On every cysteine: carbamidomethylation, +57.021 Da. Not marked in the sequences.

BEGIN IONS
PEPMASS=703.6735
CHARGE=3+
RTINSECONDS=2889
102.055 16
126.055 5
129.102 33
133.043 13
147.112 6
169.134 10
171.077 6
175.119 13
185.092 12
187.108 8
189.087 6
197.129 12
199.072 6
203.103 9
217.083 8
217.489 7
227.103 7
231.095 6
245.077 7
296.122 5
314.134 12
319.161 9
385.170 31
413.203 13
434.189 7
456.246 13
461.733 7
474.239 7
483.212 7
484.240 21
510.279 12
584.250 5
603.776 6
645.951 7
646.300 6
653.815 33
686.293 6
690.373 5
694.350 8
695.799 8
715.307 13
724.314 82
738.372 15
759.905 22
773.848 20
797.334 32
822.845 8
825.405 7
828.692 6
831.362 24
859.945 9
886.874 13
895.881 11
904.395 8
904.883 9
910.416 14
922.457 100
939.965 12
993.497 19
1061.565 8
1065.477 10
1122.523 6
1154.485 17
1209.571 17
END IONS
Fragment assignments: immonium E 102.055; immonium C(cam) 133.043; y1 175.119; a2 203.103; b2 231.095; y14++ 759.905; y16++ 859.945; y17++ 939.965
Possible identities: {"TECAEPPRDEPPADGALKR": "uncertain"}
Probable co-eluting peptide: VPSEAPSPMPTHR (2+, m/z 703.35): b2 197.129; b4 413.203; b5 484.240; y4 510.279; y6 738.372; y7 825.405; y8 922.457; y9 993.497; y11 1209.571

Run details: Sample organism: Homo sapiens. Sample details: material: brain tissue; clinical group: idiopathic Parkinson's disease. Cleavage enzyme: trypsin. Data were collected with HCD fragmentation on Q Exactive HF.